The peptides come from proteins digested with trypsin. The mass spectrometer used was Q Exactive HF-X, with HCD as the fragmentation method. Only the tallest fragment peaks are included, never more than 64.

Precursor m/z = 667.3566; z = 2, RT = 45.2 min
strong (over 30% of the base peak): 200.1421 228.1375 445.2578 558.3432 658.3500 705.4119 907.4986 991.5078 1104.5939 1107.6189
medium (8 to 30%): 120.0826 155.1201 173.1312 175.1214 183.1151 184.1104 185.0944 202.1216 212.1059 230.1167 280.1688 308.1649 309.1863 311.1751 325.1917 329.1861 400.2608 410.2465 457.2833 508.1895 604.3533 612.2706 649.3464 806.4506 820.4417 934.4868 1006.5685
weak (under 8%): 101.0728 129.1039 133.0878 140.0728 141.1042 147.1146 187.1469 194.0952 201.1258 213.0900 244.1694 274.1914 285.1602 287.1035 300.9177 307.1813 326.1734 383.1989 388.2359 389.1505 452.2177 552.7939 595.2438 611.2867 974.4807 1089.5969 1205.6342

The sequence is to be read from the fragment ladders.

Precursor neutral mass is 1332.699 Da (m/z 667.3566, charge state 2+).

y fragments, read from the C-terminus, starting with one water and one proton (19.018):
y1 175.1214: +156.1036 = R
y2 274.1914: +99.0700 = V
y3 388.2359: +114.0445 = N
y4 445.2578: +57.0219 = G
y5 558.3432: +113.0854 = L/I
y6 705.4119: +147.0687 = F
y7 820.4417: +115.0298 = D
y8 934.4868: +114.0451 = N
y9 991.5078: +57.0210 = G
y10 1104.5939: +113.0861 = L/I
y11 1205.6342: +101.0403 = T
Last y ion to whole peptide (MH+): 128.07 = Q

For the matched peptide, QTLGNDFIGNVR, the calculated mass is 1332.679 Da. Note that the steps do not separate L from I.

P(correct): 99%
Annotation:
prec-H2O++	658.3500
y4	445.2578
y9	991.5078
y6	705.4119
y10	1104.5939
y5	558.3432
b2-H2O	212.1059
y7	820.4417
b2	230.1167
y8	934.4868
b6-NH3	612.2706
y1	175.1214
b3-H2O	325.1917
F immonium	120.0826
a2	202.1216
y9-NH3	974.4807
a1	101.0728
b3-NH3	326.1734
b2-NH3	213.0900
b6-H2O	611.2867
y2	274.1914
internal LGN	285.1602
y3	388.2359
y11	1205.6342
internal GND	287.1035
b4-NH3	383.1989
Another precursor seems to contribute: NITVTTTFGPGVK/2 at m/z 667.88, with y1 147.1146, b2 228.1375, b3 329.1861, y4 400.2608, y5 457.2833, y6 604.3533, y8 806.4506, y9 907.4986, y10 1006.5685, y11 1107.6189